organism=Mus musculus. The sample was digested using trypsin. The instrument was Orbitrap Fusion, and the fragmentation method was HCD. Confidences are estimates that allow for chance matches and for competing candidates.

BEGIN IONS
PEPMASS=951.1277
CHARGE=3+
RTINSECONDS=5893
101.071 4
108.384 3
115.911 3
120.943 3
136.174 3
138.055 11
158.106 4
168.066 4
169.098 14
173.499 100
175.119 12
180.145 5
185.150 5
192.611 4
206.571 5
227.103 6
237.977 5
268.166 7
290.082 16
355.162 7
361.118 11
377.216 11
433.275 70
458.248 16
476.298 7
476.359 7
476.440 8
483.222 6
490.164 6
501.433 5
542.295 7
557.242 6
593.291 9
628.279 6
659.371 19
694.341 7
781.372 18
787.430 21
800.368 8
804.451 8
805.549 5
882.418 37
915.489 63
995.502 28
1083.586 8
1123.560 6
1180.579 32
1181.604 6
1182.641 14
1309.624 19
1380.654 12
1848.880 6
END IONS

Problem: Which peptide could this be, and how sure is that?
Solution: {"(tmtpro)-QPEQQPAVC(cam)EAEGQLTSTSETTR": "confident"}

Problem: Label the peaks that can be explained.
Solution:
- y1, 175.12
- y3, 377.22
- y5, 593.29
- y6, 694.34
- y7, 781.37
- y8, 882.42
- y9, 995.50
- y10, 1123.56
- y11, 1180.58
- y12, 1309.62
- y13, 1380.65
- b1, 433.28
- b3, 659.37
- b4, 787.43
- b5, 915.49
- b7, 1083.59
- b8, 1182.64
- int(PA), 169.10
- int(PE), 227.10
- int(PAV), 268.17
- int(C(cam)E), 290.08
- int(PEQ), 355.16
- int(C(cam)EA), 361.12
- int(PEQQ), 483.22
- int(C(cam)EAE), 490.16
- int(PAVC(cam)E), 557.24
- int(PAVC(cam)EA), 628.28
- immonium Q, 101.07

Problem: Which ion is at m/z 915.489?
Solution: m/z 915.489 is due to b5, that is, the first 5 residues (QPEQQ), charge 1+.